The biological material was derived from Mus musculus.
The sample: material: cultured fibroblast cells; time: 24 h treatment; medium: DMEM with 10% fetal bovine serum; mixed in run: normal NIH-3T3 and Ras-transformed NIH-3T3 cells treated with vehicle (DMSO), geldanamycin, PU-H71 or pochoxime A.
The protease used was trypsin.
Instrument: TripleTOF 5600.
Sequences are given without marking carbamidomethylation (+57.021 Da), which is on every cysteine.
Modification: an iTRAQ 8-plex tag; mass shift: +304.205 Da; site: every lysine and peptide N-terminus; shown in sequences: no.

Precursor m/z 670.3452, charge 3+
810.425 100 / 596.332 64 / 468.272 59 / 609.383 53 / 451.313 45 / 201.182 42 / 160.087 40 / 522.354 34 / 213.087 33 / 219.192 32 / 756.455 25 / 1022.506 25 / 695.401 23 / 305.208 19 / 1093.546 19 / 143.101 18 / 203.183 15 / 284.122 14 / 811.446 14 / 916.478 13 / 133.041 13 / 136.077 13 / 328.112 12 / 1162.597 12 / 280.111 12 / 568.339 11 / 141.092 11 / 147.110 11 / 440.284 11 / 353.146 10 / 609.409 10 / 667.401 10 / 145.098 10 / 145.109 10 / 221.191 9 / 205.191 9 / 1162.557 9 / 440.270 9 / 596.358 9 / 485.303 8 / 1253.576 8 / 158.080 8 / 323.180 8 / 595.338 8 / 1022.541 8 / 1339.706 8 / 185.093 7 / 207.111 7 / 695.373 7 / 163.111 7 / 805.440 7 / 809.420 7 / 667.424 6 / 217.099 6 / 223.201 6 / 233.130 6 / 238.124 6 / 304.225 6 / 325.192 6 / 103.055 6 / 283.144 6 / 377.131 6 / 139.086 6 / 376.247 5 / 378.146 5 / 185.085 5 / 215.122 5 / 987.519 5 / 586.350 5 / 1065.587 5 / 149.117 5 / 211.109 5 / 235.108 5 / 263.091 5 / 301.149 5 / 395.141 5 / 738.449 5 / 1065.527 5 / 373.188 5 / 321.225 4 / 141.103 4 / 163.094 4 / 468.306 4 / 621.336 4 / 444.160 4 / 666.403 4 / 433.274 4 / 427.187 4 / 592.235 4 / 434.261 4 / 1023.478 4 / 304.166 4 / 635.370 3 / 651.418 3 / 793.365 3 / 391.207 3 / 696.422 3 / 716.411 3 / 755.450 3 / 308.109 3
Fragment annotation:
m/z 451.313: y1 +K
m/z 522.354: y2 +A
m/z 609.383: y3 +S
m/z 756.455: y4 +F
m/z 916.478: y5 +C
m/z 987.519: y6 +A
m/z 468.272: b1 +Y
m/z 596.332: b2 +Q
m/z 695.401: b3 +V
m/z 810.425: b4 +D
m/z 1022.506: b6 +PD
m/z 1093.546: b7 +A
m/z 1253.576: b8 +C
m/z 738.449: y4-H2O
m/z 440.284: a1
m/z 568.339: a2
m/z 667.401: a3
m/z 185.093: int. DP-CO
m/z 207.111: int. FS-CO
m/z 213.087: int. DP
m/z 235.108: int. FS
m/z 284.122: int. PDA
m/z 328.112: int. DPD
m/z 133.041: C(cam) immonium
m/z 136.077: Y immonium
Peptide: YQVDPDACFSAK, 0.99
Modifications: only the fixed ones | Precursor mass error: -2.4 ppm | Matched intensity: 51% | Bond coverage: 10 of 11 | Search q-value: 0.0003 | Precursor neutral mass: 2008.014 Da | Residues whose order the peaks leave open: P5-D6